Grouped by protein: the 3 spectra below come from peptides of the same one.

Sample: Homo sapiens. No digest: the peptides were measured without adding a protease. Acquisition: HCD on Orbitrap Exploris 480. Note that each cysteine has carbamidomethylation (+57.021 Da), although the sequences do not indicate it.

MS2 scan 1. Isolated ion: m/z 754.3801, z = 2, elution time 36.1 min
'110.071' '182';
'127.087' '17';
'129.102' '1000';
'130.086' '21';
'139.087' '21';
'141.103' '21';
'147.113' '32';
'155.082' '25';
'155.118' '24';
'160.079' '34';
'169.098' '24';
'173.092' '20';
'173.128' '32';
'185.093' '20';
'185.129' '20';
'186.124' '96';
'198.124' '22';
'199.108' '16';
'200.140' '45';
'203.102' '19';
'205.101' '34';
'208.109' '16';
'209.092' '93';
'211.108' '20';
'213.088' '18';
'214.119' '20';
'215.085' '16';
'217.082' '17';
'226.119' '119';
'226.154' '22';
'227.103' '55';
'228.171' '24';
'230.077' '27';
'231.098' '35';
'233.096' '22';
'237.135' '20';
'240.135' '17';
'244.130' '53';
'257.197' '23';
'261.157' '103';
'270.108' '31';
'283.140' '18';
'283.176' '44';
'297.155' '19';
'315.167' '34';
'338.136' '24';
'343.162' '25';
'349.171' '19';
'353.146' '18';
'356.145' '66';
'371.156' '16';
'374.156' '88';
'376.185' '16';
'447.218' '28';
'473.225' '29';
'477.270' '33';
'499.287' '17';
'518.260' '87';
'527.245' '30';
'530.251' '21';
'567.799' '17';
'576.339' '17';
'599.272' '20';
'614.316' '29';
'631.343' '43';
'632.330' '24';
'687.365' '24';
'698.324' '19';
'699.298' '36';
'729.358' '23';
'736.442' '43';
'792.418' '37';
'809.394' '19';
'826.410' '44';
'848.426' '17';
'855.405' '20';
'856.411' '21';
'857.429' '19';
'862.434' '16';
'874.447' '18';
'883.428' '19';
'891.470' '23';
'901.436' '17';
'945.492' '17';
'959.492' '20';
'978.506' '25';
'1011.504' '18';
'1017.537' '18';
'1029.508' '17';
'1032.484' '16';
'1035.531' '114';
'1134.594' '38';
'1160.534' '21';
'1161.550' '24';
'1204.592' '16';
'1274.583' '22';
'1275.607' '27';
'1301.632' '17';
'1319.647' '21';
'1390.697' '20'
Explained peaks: y(3) +KDS at 349.171, y(4) +K at 477.270, y(5) +V at 576.339, y(7) +SE at 792.418, y(8) +V at 891.470, y(9) +S at 978.506, y(10) +G at 1035.531, y(10)(2+) at 518.260, y(11) +V at 1134.594, y(11)(2+) at 567.799, y(12)(2+) +E at 632.330, b(3) +(+42.01)-TTE at 374.156, b(4) +V at 473.225, b(5) +G at 530.251, y(6)-H2O at 687.365, y(8)-NH3 at 874.447, y(10)-H2O at 1017.537, b(2)-H2O at 227.103, b(3)-H2O at 356.145, b(6)-H2O at 599.272, b(7)-H2O at 698.324
Potential peptides:
#1 (+42.01)-TTEVGSVSEVKKDS (prob. 0.99)

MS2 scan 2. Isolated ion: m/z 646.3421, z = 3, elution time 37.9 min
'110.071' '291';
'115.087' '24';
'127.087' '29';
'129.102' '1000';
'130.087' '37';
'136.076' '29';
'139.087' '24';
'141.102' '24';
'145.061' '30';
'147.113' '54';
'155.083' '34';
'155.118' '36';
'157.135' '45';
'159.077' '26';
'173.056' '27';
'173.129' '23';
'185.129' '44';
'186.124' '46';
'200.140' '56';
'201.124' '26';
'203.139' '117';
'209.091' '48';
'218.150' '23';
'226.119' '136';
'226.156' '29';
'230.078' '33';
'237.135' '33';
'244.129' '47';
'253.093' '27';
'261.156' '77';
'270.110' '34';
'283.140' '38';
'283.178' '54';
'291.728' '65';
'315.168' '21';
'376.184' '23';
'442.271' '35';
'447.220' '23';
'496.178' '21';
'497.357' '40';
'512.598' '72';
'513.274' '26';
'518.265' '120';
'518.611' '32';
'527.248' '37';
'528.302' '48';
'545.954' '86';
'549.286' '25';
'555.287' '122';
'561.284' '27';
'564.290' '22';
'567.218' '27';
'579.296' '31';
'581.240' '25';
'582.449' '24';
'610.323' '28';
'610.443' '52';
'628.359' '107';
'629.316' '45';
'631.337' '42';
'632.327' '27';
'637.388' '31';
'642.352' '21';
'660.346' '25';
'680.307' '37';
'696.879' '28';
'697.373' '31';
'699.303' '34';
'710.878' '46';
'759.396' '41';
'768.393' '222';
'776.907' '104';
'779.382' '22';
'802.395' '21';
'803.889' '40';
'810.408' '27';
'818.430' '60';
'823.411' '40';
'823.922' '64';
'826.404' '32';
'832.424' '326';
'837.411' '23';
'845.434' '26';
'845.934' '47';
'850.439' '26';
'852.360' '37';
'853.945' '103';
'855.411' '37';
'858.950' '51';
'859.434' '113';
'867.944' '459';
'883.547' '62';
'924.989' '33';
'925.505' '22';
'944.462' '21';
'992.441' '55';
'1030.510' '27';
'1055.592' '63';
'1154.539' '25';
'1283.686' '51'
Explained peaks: y(2) +LA at 203.139, b(4) at 497.357, b(5) +I at 610.443, b(8) +TGD at 883.547, b(8)(2+) at 442.271, b(10) +GD at 1055.592, b(10)(2+) at 528.302, b(12) +ID at 1283.686, b(12)(2+) at 642.352, b(13)(2+) +H at 710.878, b(14)(2+) +D at 768.393, b(15)(2+) +Q at 832.424, b(16)(2+) +A at 867.944, y(2)-H2O at 185.129, b(14)-H2O(2+) at 759.396, b(15)-H2O(2+) at 823.411, b(15)-NH3(2+) at 823.922, b(16)-H2O(2+) at 858.950, b(16)-NH3(2+) at 859.434, a(5) at 582.449, int. GDG at 230.078, int. DHDQ at 496.178, H immonium at 110.071
Potential peptides:
#1 KRIVITGDGDIDHDQALA (prob. 0.99)

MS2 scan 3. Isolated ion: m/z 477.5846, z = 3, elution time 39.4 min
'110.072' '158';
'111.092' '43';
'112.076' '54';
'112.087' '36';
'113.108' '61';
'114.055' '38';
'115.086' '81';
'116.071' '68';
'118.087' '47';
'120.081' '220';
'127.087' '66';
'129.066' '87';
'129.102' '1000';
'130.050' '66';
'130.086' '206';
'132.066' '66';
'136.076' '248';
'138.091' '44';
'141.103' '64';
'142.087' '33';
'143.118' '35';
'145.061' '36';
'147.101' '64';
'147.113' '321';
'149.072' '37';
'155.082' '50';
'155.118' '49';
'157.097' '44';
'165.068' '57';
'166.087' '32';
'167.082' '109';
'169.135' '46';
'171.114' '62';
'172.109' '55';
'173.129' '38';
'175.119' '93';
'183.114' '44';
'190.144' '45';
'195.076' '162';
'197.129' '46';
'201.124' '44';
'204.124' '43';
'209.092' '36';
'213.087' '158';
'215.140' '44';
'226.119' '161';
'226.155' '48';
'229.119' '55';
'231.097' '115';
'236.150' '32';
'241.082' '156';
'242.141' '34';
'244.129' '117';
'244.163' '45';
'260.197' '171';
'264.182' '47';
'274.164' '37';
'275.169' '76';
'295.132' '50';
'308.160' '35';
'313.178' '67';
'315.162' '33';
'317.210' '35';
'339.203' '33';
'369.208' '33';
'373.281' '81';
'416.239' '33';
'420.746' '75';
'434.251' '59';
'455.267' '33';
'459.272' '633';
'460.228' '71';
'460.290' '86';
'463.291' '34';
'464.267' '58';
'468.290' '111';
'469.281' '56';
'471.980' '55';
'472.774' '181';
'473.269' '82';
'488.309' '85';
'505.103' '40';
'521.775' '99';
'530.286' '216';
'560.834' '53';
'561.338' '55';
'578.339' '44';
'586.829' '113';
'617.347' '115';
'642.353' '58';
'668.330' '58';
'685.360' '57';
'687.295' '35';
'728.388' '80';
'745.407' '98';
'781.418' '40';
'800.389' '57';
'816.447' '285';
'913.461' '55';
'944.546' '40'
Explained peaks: y(1) +K at 147.113, y(2) +L at 260.197, y(3) +I at 373.281, y(4) +D at 488.309, y(5) +E at 617.347, y(6) +Q at 745.407, y(7) +A at 816.447, y(8) +K at 944.546, y(8)(2+) at 472.774, y(9)(2+) +D at 530.286, y(10)(2+) +L at 586.829, y(1)-H2O at 129.102, y(1)-NH3 at 130.086, y(6)-NH3 at 728.388, y(9)-NH3(2+) at 521.775, b(2)-H2O at 241.082, b(6)-H2O at 668.330, a(2) at 231.097
Potential peptides:
#1 EELDKAQEDILK (prob. 0.99)

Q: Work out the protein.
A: Band 4.1-like protein 2 (EPB41L2, O43491).

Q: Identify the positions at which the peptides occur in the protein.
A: TTEVGSVSEVKKDS (2-15), EELDKAQEDILK (632-643), KRIVITGDGDIDHDQALA (956-973).

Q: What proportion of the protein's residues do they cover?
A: 44 of 1005 residues (4%).